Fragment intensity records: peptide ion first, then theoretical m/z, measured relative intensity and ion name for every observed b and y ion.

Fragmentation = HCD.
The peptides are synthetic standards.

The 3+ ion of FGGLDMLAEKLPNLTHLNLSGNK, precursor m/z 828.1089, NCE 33
1307.707, 100 [y12]
262.119, 81 [b3]
654.357, 67 [y12(2+)]
874.986, 59 [y16(2+)]
983.527, 53 [y9]
1054.562, 46 [y19(2+)]
745.420, 38 [y7]
882.479, 37 [y8]
405.209, 35 [y4]
931.528, 34 [y17(2+)]
205.097, 34 [b2]
490.230, 33 [b5]
632.336, 32 [y6]
839.468, 28 [y15(2+)]
441.743, 25 [y8(2+)]
997.049, 24 [y18(2+)]
147.113, 24 [y1]
318.177, 23 [y3]
1420.791, 19 [y13]
774.946, 18 [y14(2+)]
1175.613, 16 [b11]
710.899, 15 [y13(2+)]
261.156, 15 [y2]
1168.607, 13 [b22(2+)]
1111.586, 12 [b21(2+)]
492.267, 11 [y9(2+)]
621.270, 11 [b6]
734.354, 11 [b7]
934.434, 11 [b9]
518.293, 11 [y5]

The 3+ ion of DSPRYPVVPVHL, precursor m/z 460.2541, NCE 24
588.848, 100 [y10(2+)]
465.282, 99 [y4]
564.350, 39 [y5]
815.405, 36 [b7]
269.161, 25 [y2]
358.672, 24 [b6(2+)]
203.066, 21 [b2]
408.206, 21 [b7(2+)]
233.145, 17 [y4(2+)]
619.283, 16 [b5]
457.740, 14 [b8(2+)]
282.679, 8 [y5(2+)]
380.739, 6 [y7(2+)]
310.145, 5 [b5(2+)]
663.419, 5 [y6]
132.102, 4 [y1]
914.473, 3 [b8]
368.229, 3 [y3]
456.220, 2 [b4]
760.472, 2 [y7]
540.322, 2 [y9(2+)]
624.330, 1 [b11(2+)]
632.364, 1 [y11(2+)]
462.271, 1 [y8(2+)]
228.614, 1 [b4(2+)]
555.801, 1 [b10(2+)]

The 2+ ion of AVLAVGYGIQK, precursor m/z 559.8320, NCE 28
665.362, 100 [y6]
764.430, 75 [y7]
835.467, 64 [y8]
284.197, 60 [b3]
171.113, 55 [b2]
948.551, 53 [y9]
355.234, 50 [b4]
474.779, 19 [y9(2+)]
608.340, 15 [y5]
445.277, 12 [y4]
147.113, 11 [y1]
382.719, 10 [y7(2+)]
454.302, 9 [b5]
275.171, 7 [y2]
388.255, 3 [y3]
731.409, 2 [b8]

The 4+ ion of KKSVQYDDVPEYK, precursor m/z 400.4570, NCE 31
536.271, 100 [y4]
129.102, 98 [b2(2+)]
482.740, 84 [b8(2+)]
268.639, 79 [y4(2+)]
310.176, 75 [y2]
147.113, 47 [y1]
425.227, 26 [b7(2+)]
439.219, 18 [y3]
571.356, 15 [b5]
257.197, 8 [b2]
964.473, 7 [b8]
344.229, 7 [b3]
443.298, 6 [b4]
367.713, 4 [b6(2+)]
849.446, 4 [b7]
734.420, 3 [b6]
532.275, 2 [b9(2+)]

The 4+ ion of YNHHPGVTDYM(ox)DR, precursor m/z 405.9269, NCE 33
175.119, 100 [y1]
290.146, 80 [y2]
437.181, 61 [y3]
511.228, 39 [b9(2+)]
552.231, 31 [b4]
415.172, 29 [b3]
353.656, 27 [b6(2+)]
403.191, 19 [b7(2+)]
453.714, 12 [b8(2+)]
706.306, 9 [b6]
278.114, 8 [b2]
1021.449, 8 [b9]
269.130, 6 [b7(3+)]
805.374, 5 [b7]
300.626, 5 [y4(2+)]

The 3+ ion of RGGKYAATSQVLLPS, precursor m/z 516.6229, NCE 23
203.103, 100 [y2]
616.841, 56 [b12(2+)]
673.383, 40 [b13(2+)]
560.299, 22 [b11(2+)]
316.187, 5 [y3]
510.765, 4 [b10(2+)]
106.050, 3 [y1]
704.384, 1 [b7]
805.432, 1 [b8]
633.347, 1 [b6]
562.310, 1 [b5]
399.246, 1 [b4]
1020.522, 1 [b10]
1232.675, 1 [b12]
214.130, 1 [b2]
1119.591, 1 [b11]
271.151, 1 [b3]

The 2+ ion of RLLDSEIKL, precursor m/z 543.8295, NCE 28
827.462, 100 [b7]
714.378, 72 [b6]
260.197, 40 [y2]
498.303, 19 [b4]
373.281, 14 [y3]
589.356, 8 [y5]
955.557, 5 [b8]
585.336, 4 [b5]
132.102, 2 [y1]
478.282, 2 [b8(2+)]
383.277, 1 [b3]
930.551, 1 [y8]
357.693, 1 [b6(2+)]
704.383, 1 [y6]
414.235, 1 [b7(2+)]
817.467, 1 [y7]
502.324, 1 [y4]

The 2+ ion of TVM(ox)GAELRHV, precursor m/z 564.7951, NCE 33
781.432, 100 [y7]
928.467, 73 [y8]
464.737, 54 [y8(2+)]
201.123, 35 [b2]
653.373, 30 [y5]
524.330, 25 [y4]
724.410, 17 [y6]
255.145, 10 [y2]
348.159, 10 [b3]
514.271, 7 [y9(2+)]
411.246, 6 [y3]
118.086, 4 [y1]